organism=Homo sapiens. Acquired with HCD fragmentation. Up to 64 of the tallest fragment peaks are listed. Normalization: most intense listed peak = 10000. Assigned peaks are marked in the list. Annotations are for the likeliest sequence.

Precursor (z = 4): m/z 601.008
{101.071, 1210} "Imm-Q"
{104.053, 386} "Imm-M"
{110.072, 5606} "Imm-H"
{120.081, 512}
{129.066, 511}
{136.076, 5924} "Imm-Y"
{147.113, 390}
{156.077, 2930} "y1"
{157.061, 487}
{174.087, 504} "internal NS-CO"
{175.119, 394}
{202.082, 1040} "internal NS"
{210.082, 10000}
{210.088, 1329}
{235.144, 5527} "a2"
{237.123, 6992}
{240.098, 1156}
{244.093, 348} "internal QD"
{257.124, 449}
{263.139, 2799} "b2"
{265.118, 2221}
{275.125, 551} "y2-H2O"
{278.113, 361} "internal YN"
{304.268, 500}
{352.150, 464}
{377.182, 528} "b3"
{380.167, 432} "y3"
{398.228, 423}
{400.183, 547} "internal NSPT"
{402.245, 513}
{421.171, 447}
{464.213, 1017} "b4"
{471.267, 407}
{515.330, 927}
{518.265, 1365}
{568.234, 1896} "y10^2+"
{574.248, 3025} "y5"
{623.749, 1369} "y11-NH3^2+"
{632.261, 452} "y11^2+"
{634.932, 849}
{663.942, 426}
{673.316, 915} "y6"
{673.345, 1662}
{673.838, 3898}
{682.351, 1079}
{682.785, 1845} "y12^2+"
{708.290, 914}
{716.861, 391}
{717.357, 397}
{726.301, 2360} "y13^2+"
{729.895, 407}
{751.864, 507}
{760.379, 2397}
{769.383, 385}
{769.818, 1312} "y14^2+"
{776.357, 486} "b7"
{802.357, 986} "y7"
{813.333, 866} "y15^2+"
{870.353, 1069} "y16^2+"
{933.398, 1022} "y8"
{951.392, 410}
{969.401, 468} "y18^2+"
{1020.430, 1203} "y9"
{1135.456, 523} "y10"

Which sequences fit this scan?
VYNSPTNSSSTQDSMEVGHSHH, 0.99

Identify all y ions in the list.
y1, y3, y5, y6, y7, y8, y9, y10, y11, y12, y13, y14, y15, y16 and y18.

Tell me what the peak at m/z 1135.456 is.
m/z 1135.456 is due to y10, that is, the last 10 residues (DSMEVGHSHH), charge 1+.